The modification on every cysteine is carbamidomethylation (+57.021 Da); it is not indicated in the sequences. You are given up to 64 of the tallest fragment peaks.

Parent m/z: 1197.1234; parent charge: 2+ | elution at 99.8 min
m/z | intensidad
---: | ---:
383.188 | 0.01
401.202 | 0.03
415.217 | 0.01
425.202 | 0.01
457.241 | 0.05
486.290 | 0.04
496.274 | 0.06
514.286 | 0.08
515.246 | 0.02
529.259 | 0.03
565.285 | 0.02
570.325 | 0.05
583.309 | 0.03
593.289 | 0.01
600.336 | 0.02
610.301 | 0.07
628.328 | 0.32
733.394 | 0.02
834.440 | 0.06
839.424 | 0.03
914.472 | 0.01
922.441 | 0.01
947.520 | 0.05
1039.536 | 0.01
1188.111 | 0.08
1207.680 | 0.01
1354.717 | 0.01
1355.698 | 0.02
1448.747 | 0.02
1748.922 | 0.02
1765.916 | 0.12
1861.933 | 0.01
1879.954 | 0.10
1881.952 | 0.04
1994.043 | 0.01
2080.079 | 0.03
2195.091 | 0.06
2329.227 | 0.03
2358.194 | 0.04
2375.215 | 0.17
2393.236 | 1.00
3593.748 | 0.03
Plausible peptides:
1. VVDSLNPNTVM[+15.9949]FLLTYIYFK [99%]
PTMs: oxidation on M11
Elemental formula: C114H173N23O31S
Calculated monoisotopic mass: 2392.2389 Da
Bonds covered: 13 of 19
Precursor neutral mass: 2392.232 Da
Order not shown by the fragments: P7-N8, T9-V10, F12-L13, Y18-K20
Peak annotations: 383.19 b4-18; 401.20 b4; 415.22 VDSL internal; 457.24 y3; 486.29 a5; 496.27 b5-18; 514.29 b5; 570.33 y4; 600.34 a6; 628.33 b6; 733.39 y5; 834.44 y6; 839.42 b8; 947.52 y7; 1039.54 b10; 1188.11 prec-18^2; 1207.68 y9; 1354.72 y10; 1765.92 y14; 1861.93 y15-18; 1879.95 y15; 2080.08 y17; 2195.09 y18; 2393.24 prec

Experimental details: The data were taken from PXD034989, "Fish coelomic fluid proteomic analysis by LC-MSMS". Digest: trypsin. Analysis was carried out on timsTOF Pro.